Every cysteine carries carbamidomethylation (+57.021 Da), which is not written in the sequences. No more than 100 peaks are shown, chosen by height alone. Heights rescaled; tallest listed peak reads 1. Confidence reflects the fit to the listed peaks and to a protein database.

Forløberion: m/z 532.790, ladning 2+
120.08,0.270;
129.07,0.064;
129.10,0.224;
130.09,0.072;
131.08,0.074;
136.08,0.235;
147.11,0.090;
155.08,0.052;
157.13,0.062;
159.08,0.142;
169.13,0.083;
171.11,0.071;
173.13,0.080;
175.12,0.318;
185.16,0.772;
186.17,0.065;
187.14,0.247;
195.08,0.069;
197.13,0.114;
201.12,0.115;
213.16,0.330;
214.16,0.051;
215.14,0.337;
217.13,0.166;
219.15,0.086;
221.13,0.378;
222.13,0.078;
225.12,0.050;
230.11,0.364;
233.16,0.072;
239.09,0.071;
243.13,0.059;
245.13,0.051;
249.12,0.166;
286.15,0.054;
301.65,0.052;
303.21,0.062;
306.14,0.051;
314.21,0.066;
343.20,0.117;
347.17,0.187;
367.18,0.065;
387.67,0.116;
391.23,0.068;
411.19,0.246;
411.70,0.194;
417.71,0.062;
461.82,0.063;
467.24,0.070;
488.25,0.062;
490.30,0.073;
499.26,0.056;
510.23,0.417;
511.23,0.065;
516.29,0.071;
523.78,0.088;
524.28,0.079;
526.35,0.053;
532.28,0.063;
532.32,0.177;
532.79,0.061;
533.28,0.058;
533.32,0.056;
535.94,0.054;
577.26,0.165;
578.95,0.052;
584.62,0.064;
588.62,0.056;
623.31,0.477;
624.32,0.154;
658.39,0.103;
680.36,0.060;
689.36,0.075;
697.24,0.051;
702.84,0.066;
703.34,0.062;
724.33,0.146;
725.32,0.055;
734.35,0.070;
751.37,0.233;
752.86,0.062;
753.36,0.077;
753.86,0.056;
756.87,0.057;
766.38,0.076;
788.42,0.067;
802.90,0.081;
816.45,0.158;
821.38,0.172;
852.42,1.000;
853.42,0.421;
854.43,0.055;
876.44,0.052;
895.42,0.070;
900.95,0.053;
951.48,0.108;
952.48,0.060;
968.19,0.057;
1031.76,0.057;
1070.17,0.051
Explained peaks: immonium Y 136.08 | y1 175.12 | a2 185.16 | a2 iso1 186.17 | b2 213.16 | b2 iso1 214.16 | b3 314.21 | internal-TQL 343.20 | y3 347.17 | y6-H2O++ 367.18 | y7-H2O++ 417.71 | y8-H2O++ 467.24 | y4 510.23 | y4 iso1 511.23 | p-H2O++ 523.78 | p-H2O++ iso1 524.28 | p++ 532.79 | y5 623.31 | y5 iso1 624.32 | y6-NH3 734.35 | y6 751.37 | y7 852.42 | y7 iso1 853.42 | y7 iso2 854.43 | y8 951.48 | y8 iso1 952.48
Candidate: LVTQLYGDR
Estimated confidence: 99%
Elemental formula: C47H77N13O15; Explained intensity: 43%; Cleavages seen: 7 of 8

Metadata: The sample: organism: human gut microbiota; material: fecal microbes (stool). Enzyme used for proteolysis: trypsin. The instrument in this experiment was Orbitrap Fusion; ions were fragmented by HCD.